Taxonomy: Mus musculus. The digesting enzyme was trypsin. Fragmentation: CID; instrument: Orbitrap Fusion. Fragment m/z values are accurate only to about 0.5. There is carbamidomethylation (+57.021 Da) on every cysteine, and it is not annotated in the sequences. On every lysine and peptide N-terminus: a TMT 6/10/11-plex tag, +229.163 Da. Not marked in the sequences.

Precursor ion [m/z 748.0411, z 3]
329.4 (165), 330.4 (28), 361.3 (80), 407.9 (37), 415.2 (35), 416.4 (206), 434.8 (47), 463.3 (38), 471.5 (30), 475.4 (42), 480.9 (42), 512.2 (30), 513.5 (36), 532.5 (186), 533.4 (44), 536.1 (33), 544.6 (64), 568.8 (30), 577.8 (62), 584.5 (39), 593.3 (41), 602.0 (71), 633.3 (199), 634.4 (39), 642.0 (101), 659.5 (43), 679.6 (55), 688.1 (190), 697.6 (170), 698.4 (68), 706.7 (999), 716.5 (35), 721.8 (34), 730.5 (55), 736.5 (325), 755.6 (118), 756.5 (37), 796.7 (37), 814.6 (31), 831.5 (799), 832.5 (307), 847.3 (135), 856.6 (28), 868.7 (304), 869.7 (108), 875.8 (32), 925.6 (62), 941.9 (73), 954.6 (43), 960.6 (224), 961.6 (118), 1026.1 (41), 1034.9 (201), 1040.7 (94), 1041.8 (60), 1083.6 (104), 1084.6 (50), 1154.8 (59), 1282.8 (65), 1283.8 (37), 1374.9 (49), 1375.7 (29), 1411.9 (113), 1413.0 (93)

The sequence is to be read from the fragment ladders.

A precursor at m/z 748.0411 with charge 3+ means a neutral mass of 2241.101 Da.

y ladder (C-terminus first), start = water + proton (19.018):
y2 361.3: +342.3 = a gap that may be R + W (this step gives no order)
y3 475.4: +114.1 = N
y4 532.5: +57.1 = G
y? 831.5: +299.0 = a gap that may be L/I + W (this step gives no order)
y? 960.6: +129.1 = E
Going from the last y ion to the whole peptide (MH+): 1281.5 = residues left unassigned

The b series goes from the N-terminus, and its starting value is a proton (1.007):
b1 329.4: +328.4 = V with the terminal +229.16
b3 513.5: +184.1 = a gap that may be A + L/I, or P + S (this step gives no order)
b4 584.5: +71.0 = A
b? 755.6: +171.1 = a gap that may be G + N (this step gives no order)
b? 868.7: +113.1 = L/I
b? 925.6: +56.9 = G
b? 1040.7: +115.1 = D
b? 1154.8: +114.1 = a gap consistent with N, or G + G
b? 1282.8: +128.0 = Q
b? 1411.9: +129.1 = E

These singly charged ions give only part of the sequence: V[184.1 Da]A[171.1 Da]LGD[114.1 Da]QE[299.0 Da]GN[342.3 Da]. Leu and Ile weigh the same, so both are written L.

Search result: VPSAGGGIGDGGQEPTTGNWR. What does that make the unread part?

PS weighs 184.085, for the gap of 184.1.
GGG weighs 171.064, for the gap of 171.1.
GG weighs 114.043, for the gap of 114.1.
PTT weighs 299.148, for the gap of 299.0.
WR weighs 342.180, for the gap of 342.3.
The peptide's calculated mass is 2241.098 Da.

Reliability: 99%
Peaks accounted for:
329.4	b1
361.3	y2
416.4	y7++
475.4	y3
480.9	y8++
513.5	b3
532.5	y4
533.4	y4 iso1
584.5	b4
602.0	y11++
642.0	b13++
659.5	y12++
688.1	y13++
697.6	b14-H2O++
706.7	b14++
716.5	y6-H2O
755.6	b7
756.5	b7 iso1
831.5	y7
832.5	y7 iso1
847.3	b17-H2O++
868.7	b8
869.7	b8 iso1
925.6	b9
960.6	y8
961.6	y8 iso1
1034.9	b20++
1040.7	b10
1041.8	b10 iso1
1154.8	b12
1282.8	b13
1283.8	b13 iso1
1411.9	b14
1413.0	b14 iso1